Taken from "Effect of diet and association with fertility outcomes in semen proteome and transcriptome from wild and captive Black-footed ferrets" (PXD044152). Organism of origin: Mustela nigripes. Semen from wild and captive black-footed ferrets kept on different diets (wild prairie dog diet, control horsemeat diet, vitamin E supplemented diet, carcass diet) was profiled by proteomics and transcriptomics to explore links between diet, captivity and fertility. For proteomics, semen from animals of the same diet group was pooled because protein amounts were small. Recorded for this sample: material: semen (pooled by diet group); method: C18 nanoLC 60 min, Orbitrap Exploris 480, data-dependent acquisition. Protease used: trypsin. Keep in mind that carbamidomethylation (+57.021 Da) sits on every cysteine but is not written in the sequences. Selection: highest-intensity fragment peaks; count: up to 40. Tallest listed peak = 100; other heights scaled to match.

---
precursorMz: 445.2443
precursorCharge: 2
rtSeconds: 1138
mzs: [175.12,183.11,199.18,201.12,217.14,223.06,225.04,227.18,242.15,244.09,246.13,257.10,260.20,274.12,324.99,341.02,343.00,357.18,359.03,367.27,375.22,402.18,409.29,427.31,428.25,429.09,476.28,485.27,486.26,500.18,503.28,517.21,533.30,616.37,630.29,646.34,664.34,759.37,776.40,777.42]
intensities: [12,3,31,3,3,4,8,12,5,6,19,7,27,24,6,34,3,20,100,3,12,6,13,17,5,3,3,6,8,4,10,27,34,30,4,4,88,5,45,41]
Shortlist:
1. ICLQDIK: 0.99
Modified residues: only the fixed ones; Bond coverage: 5 of 6; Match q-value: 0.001; Precursor neutral mass: 888.474 Da; Order not fixed by the main ion series: I6-K7
Assignments: y2 +IK (260.20), y3 +D (375.22), y4 +Q (503.28), y5 +L (616.37), y6 +C (776.40), b2 +IC (274.12), b5 +LQD (630.29), y4-H2O (485.27), y4-NH3 (486.26), y6-NH3 (759.37), a2 (246.13), internal LQD (357.18), internal CLQ (402.18), internal CLQD (517.21)